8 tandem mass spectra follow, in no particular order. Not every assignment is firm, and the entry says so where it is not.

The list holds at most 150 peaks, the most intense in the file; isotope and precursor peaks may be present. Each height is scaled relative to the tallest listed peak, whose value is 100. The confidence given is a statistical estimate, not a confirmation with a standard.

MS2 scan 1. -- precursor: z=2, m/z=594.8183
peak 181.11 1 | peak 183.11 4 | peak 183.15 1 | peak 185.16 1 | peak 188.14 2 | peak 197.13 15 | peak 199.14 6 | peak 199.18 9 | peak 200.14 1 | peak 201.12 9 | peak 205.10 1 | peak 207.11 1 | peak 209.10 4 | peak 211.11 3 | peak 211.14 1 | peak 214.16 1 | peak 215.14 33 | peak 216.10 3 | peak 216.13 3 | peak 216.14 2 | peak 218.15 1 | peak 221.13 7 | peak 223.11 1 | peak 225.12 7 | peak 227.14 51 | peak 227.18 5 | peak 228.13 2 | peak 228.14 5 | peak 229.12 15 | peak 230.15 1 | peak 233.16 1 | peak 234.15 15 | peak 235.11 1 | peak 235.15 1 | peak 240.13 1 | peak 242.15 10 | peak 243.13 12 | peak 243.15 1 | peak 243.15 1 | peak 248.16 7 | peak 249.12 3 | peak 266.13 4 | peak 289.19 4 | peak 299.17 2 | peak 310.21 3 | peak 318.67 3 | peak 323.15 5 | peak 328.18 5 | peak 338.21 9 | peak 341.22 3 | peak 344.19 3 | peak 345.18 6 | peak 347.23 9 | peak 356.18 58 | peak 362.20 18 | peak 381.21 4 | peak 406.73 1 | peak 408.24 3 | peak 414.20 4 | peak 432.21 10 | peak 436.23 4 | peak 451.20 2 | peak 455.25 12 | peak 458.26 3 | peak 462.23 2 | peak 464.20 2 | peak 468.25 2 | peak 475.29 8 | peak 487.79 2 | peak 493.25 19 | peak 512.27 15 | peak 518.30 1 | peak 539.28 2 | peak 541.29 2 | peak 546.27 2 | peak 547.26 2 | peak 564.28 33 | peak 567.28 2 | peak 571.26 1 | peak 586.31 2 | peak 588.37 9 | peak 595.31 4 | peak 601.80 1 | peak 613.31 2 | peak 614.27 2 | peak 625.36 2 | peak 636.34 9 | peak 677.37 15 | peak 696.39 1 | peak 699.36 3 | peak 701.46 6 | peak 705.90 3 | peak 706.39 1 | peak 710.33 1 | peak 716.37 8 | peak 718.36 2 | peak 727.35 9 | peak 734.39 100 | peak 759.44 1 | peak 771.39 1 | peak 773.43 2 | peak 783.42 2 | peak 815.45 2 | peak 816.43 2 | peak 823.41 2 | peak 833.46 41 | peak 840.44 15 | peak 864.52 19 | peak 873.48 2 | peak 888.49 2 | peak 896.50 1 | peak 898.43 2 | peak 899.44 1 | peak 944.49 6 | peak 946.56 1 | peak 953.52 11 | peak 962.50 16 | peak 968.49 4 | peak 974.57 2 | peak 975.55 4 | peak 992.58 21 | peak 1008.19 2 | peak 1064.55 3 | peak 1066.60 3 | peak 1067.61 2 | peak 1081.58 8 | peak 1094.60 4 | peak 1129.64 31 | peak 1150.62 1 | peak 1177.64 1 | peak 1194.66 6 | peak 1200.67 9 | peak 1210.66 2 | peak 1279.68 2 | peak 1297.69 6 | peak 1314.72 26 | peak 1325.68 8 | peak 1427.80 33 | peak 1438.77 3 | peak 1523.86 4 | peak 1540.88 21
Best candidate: (fo)-VVEVGLAMNTK [strong]
Ions assigned:
- 199.14: a_2
- 201.12: internal VE-28
- 211.11: internal VE-18
- 216.10: internal NT
- 227.14: b_2
- 228.14: b_2 isotope
- 229.12: internal VE
- 230.15: y_2-18
- 242.15: internal GLA
- 243.15: internal GLA isotope
- 248.16: y_2
- 328.18: a_3
- 341.22: internal VGLA
- 344.19: y_3-18
- 345.18: y_3-17
- 356.18: b_3
- 362.20: y_3
- 455.25: b_4
- 493.25: y_4
- 512.27: b_5
- 546.27: y_5-18
- 547.26: y_5-17
- 564.28: y_5
- 625.36: b_6
- 677.37: y_6
- 696.39: b_7
- 716.37: y_7-18
- 734.39: y_7
- 815.45: y_8-18
- 816.43: y_8-17
- 833.46: y_8
- 944.49: y_9-18
- 962.50: y_9

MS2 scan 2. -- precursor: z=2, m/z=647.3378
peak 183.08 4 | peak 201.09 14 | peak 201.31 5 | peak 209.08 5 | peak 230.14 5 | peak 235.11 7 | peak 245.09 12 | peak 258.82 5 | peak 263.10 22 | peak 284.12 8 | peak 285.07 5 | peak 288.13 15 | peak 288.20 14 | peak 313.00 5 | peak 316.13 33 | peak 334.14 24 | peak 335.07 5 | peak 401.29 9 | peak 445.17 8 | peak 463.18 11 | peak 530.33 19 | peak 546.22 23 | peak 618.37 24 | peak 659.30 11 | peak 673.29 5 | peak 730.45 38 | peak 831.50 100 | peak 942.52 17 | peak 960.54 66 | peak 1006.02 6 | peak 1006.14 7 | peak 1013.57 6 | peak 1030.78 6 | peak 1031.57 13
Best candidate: (fo)-FSAETLSELIR [moderate] / FS(fo)AETLSELIR [very weak]
Too few site-determining ions to place the modification firmly.
Ions assigned under the best match:
- 183.08: internal AE-18
- 201.09: internal AE
- 235.11: a_2
- 245.09: b_2-18
- 263.10: b_2
- 288.20: y_2
- 316.13: b_3-18
- 334.14: b_3
- 401.29: y_3
- 445.17: b_4-18
- 463.18: b_4
- 530.33: y_4
- 546.22: b_5-18
- 659.30: b_6-18
- 730.45: y_6
- 831.50: y_7
- 942.52: y_8-18
- 960.54: y_8
- 1013.57: y_9-18
- 1031.57: y_9

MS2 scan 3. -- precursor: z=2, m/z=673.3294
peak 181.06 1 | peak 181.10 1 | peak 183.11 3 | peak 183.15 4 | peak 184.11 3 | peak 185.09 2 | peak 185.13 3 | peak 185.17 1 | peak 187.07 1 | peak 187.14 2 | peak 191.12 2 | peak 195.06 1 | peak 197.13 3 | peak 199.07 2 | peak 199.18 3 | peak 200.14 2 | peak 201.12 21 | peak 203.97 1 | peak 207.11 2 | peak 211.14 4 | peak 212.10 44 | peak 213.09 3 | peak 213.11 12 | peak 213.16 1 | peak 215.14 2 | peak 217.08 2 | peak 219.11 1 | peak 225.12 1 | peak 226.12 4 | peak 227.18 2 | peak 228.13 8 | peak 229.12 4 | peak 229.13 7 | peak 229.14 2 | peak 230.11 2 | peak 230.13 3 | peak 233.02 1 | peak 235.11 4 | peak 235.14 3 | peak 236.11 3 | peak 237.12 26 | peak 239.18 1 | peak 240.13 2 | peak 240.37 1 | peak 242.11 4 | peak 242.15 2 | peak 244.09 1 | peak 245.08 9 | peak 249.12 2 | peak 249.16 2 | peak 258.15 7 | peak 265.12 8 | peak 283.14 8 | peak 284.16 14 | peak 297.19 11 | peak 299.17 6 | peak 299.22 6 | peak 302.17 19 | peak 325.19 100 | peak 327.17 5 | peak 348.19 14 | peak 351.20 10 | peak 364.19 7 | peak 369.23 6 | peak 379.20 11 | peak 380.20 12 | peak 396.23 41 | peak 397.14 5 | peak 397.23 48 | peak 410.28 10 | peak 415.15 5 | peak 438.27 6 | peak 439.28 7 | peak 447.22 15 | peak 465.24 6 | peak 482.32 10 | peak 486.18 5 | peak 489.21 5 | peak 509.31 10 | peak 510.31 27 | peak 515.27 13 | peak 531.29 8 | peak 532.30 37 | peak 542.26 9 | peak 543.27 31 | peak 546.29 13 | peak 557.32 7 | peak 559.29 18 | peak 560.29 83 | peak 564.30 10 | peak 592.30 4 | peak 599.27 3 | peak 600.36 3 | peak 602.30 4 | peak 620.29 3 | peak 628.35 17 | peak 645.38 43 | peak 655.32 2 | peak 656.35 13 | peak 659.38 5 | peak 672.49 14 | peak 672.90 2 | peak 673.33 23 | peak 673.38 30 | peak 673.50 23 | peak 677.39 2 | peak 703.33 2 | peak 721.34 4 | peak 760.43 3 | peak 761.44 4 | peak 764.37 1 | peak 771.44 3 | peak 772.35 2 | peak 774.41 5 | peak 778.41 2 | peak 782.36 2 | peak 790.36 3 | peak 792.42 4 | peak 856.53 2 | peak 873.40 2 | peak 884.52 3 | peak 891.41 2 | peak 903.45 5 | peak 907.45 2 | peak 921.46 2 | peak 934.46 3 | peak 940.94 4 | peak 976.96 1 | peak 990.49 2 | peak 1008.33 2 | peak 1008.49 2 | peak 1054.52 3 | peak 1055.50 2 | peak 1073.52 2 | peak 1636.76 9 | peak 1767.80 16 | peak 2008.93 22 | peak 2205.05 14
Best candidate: SLTYVLDESTAF [strong]
Ions assigned:
- 183.11: b_2-18
- 201.12: b_2
- 219.11: y_2-18
- 237.12: y_2
- 284.16: b_3-18
- 302.17: b_3
- 447.22: b_4-18
- 465.24: b_4
- 546.29: b_5-18
- 564.30: b_5
- 659.38: b_6-18
- 673.33: parent^2
- 677.39: b_6
- 774.41: b_7-18
- 782.36: y_7
- 792.42: b_7
- 903.45: b_8-18
- 921.46: b_8
- 990.49: b_9-18
- 1008.49: b_9

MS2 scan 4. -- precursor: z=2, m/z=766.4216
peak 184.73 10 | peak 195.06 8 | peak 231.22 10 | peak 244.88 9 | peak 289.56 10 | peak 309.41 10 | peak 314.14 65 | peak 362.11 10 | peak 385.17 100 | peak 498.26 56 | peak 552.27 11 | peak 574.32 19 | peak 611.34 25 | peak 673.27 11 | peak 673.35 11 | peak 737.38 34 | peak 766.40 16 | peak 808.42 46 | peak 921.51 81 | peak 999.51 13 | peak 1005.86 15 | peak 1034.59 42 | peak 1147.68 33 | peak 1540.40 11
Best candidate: (fo)-IDGALILAYAELNK [strong]
Ions assigned:
- 314.14: b_3
- 385.17: b_4
- 498.26: b_5
- 574.32: y_5
- 611.34: b_6
- 737.38: y_6
- 808.42: y_7
- 921.51: y_8
- 1034.59: y_9
- 1147.68: y_10

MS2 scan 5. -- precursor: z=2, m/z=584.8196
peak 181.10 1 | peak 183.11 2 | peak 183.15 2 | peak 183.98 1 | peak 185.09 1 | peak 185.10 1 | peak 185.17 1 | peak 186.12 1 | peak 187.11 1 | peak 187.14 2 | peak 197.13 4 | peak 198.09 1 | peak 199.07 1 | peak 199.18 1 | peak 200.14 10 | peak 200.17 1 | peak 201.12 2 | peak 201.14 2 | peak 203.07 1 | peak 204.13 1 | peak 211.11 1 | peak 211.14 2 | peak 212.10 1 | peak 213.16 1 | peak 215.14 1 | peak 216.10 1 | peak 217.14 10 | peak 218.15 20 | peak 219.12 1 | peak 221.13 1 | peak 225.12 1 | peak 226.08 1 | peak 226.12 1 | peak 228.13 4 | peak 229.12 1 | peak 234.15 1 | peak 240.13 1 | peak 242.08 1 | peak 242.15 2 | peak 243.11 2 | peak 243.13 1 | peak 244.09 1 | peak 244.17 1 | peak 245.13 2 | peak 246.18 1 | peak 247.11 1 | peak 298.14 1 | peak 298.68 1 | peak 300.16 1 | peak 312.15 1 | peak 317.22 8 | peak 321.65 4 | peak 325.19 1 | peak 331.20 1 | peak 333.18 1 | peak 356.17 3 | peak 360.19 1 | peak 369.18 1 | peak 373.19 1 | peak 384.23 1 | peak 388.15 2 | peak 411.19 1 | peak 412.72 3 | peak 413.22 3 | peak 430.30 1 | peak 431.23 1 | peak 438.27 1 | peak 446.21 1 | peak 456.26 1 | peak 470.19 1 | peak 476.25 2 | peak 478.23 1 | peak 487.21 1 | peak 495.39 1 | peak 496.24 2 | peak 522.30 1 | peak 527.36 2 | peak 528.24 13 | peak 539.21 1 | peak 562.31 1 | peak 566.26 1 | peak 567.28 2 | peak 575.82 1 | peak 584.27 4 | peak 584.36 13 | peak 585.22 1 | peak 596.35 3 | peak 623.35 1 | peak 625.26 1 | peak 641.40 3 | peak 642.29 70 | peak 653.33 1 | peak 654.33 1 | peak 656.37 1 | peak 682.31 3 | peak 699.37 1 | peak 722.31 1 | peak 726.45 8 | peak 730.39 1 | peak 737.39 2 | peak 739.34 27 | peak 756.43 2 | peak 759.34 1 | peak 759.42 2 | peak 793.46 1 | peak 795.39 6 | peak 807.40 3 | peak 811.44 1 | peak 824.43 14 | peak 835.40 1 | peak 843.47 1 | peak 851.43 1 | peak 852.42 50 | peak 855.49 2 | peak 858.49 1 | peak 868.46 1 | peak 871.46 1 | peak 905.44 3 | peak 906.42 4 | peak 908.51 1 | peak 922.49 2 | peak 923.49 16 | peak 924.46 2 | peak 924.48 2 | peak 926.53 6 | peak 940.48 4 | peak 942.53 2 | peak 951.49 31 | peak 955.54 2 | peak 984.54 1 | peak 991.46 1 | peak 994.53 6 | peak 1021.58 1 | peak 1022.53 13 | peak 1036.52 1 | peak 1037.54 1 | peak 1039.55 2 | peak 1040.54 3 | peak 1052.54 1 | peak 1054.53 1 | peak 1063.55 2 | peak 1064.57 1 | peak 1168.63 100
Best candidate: (fo)-RLDDNPLVAK [weak]
Ions assigned:
- 183.15: internal PL-28
- 185.10: b_1
- 185.17: internal LV-28
- 200.14: y_2-18
- 201.12: y_2-17
- 201.14: y_2-18 isotope
- 211.14: internal PL
- 212.10: internal NP
- 213.16: internal LV
- 218.15: y_2
- 229.12: internal LD
- 317.22: y_3
- 321.65: b_5^2
- 325.19: internal NPL
- 413.22: b_3
- 430.30: y_4
- 476.25: b_8^2
- 527.36: y_5
- 528.24: b_4
- 575.82: parent-18^2
- 625.26: b_5-17
- 641.40: y_6
- 642.29: b_5
- 722.31: b_6-17
- 739.34: b_6
- 756.43: y_7
- 824.43: a_7
- 835.40: b_7-17
- 852.42: b_7
- 923.49: a_8
- 951.49: b_8
- 984.54: y_9
- 994.53: a_9
- 1022.53: b_9
- 1168.63: parent

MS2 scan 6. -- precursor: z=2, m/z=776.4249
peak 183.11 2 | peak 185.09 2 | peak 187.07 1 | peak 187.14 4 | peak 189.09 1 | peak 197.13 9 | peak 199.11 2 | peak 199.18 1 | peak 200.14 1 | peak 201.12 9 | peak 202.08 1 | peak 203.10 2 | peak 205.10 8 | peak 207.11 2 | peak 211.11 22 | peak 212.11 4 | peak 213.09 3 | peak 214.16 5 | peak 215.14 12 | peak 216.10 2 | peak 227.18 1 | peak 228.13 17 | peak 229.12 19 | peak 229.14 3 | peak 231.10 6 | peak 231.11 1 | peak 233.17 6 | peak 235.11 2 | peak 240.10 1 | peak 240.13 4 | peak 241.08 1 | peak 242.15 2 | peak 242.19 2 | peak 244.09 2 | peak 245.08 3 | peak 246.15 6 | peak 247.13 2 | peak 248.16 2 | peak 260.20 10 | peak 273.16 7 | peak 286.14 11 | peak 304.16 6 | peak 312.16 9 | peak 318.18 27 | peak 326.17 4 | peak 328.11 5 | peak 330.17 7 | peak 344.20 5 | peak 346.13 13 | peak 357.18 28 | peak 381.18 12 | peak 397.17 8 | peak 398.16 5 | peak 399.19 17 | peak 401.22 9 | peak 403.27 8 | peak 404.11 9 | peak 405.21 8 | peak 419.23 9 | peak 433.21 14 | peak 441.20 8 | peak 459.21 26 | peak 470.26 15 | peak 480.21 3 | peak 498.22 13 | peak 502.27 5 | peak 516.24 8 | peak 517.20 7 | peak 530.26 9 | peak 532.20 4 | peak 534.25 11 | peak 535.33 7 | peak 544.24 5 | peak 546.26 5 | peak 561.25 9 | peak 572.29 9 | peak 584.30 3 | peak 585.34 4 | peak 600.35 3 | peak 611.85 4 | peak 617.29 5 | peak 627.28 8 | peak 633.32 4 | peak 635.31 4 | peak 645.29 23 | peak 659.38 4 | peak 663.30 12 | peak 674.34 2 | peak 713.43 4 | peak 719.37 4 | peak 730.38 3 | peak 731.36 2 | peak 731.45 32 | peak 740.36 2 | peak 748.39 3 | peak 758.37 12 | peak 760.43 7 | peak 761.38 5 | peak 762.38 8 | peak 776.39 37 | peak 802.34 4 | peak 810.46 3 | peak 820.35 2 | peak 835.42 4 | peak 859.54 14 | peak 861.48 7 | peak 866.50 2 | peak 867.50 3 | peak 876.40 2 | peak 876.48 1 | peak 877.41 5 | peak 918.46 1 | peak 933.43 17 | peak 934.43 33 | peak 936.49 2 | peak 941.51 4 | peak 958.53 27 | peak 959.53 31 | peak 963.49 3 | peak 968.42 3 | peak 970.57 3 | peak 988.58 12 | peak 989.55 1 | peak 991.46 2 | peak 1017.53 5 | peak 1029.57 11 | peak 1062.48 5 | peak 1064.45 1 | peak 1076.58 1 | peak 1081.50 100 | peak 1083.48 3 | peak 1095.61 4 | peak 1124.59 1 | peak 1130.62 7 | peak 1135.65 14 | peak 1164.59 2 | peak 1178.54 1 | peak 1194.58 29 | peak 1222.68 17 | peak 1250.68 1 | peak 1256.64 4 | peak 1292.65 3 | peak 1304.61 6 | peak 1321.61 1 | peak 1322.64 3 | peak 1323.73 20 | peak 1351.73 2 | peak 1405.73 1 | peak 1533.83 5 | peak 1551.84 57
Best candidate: (fo)-TVTSFEKPVFQLK [moderate] / T(fo)VTSFEKPVFQLK [very weak]
Too few site-determining ions to place the modification firmly.
Ions assigned under the best match:
- 201.12: a_2
- 211.11: b_2-18
- 212.11: b_2-18 isotope
- 229.12: b_2
- 242.19: y_2-18
- 260.20: y_2
- 312.16: b_3-18
- 330.17: b_3
- 344.20: internal PVF
- 399.19: b_4-18
- 405.21: internal FEK
- 502.27: internal FEKP
- 535.33: y_4
- 546.26: b_5-18
- 585.34: internal PVFQL
- 611.85: y_10^2
- 731.45: y_6
- 859.54: y_7
- 918.46: b_8
- 970.57: y_8-18
- 988.58: y_8
- 1017.53: b_9
- 1135.65: y_9
- 1164.59: b_10
- 1222.68: y_10
- 1292.65: b_11
- 1323.73: y_11
- 1405.73: b_12
- 1551.84: parent

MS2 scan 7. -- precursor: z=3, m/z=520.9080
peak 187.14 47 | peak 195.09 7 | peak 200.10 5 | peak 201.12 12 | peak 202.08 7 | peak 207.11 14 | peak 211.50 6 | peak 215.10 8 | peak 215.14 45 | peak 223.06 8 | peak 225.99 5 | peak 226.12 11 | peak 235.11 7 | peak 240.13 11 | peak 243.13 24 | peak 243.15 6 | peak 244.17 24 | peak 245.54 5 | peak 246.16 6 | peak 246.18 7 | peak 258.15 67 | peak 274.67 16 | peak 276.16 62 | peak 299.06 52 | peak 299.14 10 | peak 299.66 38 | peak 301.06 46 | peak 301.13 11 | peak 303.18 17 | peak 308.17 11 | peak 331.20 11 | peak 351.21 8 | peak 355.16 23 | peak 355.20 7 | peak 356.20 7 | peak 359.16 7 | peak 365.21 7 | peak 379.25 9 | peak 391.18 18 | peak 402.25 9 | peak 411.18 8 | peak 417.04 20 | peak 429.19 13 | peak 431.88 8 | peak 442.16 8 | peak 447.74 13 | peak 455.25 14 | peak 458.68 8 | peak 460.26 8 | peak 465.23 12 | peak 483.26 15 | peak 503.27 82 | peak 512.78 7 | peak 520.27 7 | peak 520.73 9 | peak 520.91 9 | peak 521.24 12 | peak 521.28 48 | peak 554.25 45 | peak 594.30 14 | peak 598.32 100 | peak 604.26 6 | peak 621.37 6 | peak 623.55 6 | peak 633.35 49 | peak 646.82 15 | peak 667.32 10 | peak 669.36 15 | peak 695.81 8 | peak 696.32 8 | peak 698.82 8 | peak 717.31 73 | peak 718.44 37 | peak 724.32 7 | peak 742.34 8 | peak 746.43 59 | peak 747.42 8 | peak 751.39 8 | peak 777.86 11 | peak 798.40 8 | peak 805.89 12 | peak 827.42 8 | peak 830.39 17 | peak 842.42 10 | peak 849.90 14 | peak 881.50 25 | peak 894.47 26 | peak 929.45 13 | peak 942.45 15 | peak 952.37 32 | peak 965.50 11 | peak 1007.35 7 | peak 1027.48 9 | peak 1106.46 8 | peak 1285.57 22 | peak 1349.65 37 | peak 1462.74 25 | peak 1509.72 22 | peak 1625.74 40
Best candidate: LGHKNT(ph)LYYDEK [strong]
Ions assigned:
- 258.15: y_2-18
- 276.16: y_2
- 308.17: b_3
- 359.16: y_5^2
- 391.18: y_3
- 442.16: internal YYD
- 455.25: b_8-98^2
- 520.91: parent^3
- 521.24: parent^3 isotope
- 554.25: y_4
- 594.30: b_10-98^2
- 633.35: b_6-98
- 646.82: y_10-98^2
- 695.81: y_10^2
- 717.31: y_5
- 724.32: y_11^2
- 746.43: b_7-98
- 830.39: y_6
- 1027.48: y_8-98
- 1285.57: b_10
- 1349.65: y_11-98

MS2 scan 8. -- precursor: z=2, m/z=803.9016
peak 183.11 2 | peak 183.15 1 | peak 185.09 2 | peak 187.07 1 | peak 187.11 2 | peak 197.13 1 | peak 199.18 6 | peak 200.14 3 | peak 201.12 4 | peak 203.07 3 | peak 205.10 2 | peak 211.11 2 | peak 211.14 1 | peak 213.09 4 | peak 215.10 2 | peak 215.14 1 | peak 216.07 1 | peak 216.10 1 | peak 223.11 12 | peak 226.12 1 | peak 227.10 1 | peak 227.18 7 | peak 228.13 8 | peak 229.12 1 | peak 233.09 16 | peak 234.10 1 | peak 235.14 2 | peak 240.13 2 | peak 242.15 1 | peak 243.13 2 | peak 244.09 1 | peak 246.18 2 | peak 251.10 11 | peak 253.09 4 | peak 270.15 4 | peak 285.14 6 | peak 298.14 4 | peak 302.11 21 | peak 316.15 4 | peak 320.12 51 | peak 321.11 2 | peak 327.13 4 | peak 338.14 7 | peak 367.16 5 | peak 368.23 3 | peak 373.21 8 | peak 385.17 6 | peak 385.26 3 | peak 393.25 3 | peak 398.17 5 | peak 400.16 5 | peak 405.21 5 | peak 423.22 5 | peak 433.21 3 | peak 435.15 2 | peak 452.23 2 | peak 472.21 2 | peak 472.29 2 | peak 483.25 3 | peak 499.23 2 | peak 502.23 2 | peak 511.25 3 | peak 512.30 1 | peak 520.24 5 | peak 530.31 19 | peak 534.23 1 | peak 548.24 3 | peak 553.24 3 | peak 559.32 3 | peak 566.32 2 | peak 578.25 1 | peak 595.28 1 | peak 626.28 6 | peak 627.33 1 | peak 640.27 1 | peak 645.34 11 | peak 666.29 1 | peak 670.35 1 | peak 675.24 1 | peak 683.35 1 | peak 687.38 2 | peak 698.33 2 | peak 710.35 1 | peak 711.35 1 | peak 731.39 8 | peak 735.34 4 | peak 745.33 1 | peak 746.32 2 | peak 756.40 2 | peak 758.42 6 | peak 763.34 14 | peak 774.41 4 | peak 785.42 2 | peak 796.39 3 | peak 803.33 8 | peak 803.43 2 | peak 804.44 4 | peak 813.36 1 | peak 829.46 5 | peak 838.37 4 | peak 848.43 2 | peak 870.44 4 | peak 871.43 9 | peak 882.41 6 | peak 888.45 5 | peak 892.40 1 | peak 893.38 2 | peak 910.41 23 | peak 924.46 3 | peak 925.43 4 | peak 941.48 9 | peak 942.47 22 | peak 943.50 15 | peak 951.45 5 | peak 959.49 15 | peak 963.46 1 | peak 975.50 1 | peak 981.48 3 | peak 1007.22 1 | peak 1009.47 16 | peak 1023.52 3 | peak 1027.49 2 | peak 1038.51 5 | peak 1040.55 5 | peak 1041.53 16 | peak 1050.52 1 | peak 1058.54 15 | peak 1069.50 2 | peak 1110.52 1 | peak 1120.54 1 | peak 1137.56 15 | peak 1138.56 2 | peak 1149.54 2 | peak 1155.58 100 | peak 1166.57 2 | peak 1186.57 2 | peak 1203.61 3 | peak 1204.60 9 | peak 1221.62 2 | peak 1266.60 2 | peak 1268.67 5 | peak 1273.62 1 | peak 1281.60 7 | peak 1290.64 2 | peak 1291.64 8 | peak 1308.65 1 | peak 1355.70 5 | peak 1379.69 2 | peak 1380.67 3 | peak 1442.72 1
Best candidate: LNIESVLNENNGYK [weak]
Ions assigned:
- 200.14: a_2
- 211.11: b_2-17
- 228.13: b_2
- 595.28: y_5
- 838.37: y_7
- 951.45: y_8
- 1050.52: y_9
- 1137.56: y_10
- 1138.56: y_10 isotope
- 1266.60: y_11
- 1379.69: y_12

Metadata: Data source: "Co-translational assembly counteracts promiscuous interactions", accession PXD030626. Species: Saccharomyces cerevisiae. enzyme=trypsin. The instrument used was Orbitrap Fusion Lumos. The peak lists were processed by MaxQuant, which moves fragments of known charge to their 1+ m/z.